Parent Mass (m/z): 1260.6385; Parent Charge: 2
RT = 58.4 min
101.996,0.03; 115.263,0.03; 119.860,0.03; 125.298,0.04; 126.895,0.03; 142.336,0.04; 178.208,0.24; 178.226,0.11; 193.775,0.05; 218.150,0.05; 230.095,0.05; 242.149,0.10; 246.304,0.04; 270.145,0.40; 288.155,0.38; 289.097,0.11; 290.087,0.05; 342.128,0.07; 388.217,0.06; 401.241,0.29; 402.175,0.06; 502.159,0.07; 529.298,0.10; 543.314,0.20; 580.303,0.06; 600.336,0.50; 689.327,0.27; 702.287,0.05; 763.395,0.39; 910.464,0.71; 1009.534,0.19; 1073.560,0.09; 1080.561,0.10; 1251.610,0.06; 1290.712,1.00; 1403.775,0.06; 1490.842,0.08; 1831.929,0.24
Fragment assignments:
y(2) 218.150
b(2) 242.149
int(PED) 342.128
int(C[+57.0215]PED) 502.159
y(5) 543.314
y(6) 600.336
y(7) 763.395
y(8) 910.464
y(9) 1009.534
y(10) 1080.561
parent-H2O(2+) 1251.610
y(12) 1290.712
y(13) 1403.775
y(14) 1490.842
y(17) 1831.929
Proposed sequence: LQWTC[+57.0215]PEDSLPLAVFYGPLDAK (probable, 90%)
Formula: C117H174N26O34S
Backbone bonds with an ion: 12 of 21
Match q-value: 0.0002
Neutral mass: 2519.262 Da
Cleavage: one end was not made by the enzyme
Residues whose order the peaks leave open: L1-Q2, W3-C5, P6-D8, P11-L12, P18-D20, A21-K22

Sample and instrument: Experimental condition: run type: standard; material: synthetic tryptic peptide pool. Run on Orbitrap Fusion ETD, fragmented with HCD. The sample consists of synthetic peptides.